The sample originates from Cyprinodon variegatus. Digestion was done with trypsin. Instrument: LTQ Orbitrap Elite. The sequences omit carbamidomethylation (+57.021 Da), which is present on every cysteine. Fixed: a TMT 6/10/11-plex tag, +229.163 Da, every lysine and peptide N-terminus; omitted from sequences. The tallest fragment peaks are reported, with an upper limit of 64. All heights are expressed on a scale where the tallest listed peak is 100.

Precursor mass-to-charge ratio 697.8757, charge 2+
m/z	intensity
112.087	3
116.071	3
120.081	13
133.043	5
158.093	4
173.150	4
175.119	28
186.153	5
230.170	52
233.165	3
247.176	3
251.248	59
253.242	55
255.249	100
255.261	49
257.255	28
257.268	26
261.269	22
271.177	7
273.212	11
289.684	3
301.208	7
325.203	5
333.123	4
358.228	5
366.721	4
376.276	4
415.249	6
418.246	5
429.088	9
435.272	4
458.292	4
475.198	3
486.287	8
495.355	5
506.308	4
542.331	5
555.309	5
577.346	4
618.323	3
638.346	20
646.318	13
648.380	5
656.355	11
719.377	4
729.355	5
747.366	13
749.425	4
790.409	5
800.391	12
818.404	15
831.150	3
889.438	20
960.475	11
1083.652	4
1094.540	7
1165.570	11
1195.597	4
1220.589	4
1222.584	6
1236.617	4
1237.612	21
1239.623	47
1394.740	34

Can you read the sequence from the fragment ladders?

Precursor (2+) at m/z 697.8757: neutral mass 1393.737 Da.

y ladder as read from the C-terminus, with water plus a proton (19.018) as the base:
y1 175.119: +156.101 = R
y3 435.272: +260.153 = a mass that would fit F + L/I
y4 506.308: +71.036 = A
y5 577.346: +71.038 = A
y6 648.380: +71.034 = A
y7 749.425: +101.045 = T
y(n) 1094.540: +345.115 = an unread stretch
MH+ minus the last y ion: 300.20 = A with the terminal +229.16

The b series is read from the N-terminus and starts from a proton (1.007):
b1 301.208: +300.201 = A with the terminal +229.16
b2 358.228: +57.020 = G
b3 415.249: +57.021 = G
b4 486.287: +71.038 = A
b5 646.318: +160.031 = C(+57.02)
b6 747.366: +101.048 = T
b7 818.404: +71.038 = A
b8 889.438: +71.034 = A
b9 960.475: +71.037 = A
Gap from the last b ion to MH+ - H2O: 416.26 = an unread stretch

So far the sequence reads AGGACTAAA[gap 260.153]R, with masses in place of the unread parts.

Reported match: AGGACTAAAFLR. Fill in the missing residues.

- FL: calculated 260.152, observed 260.153
Peptide mass: 1393.734 Da (calculated).

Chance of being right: 99%
Explained peaks: imm R-NH3 = 112.087; imm F = 120.081; imm C(cam) = 133.043; y1-NH3 = 158.093; y1 = 175.119; intact tag = 230.170; y2-NH3 = 271.177; a1 = 273.212; b1 = 301.208; internal-ACT = 333.123; b2 = 358.228; b3 = 415.249; y3-NH3 = 418.246; y3 = 435.272; a4 = 458.292; b4 = 486.287; y4 = 506.308; y5 = 577.346; a5 = 618.323; b5 = 646.318; y6 = 648.380; b6-H2O = 729.355; b6 = 747.366; y7 = 749.425; a7 = 790.409; b7-H2O = 800.391; b7 = 818.404; b8 = 889.438; b9 = 960.475; y11 = 1094.540; precursor = 1394.740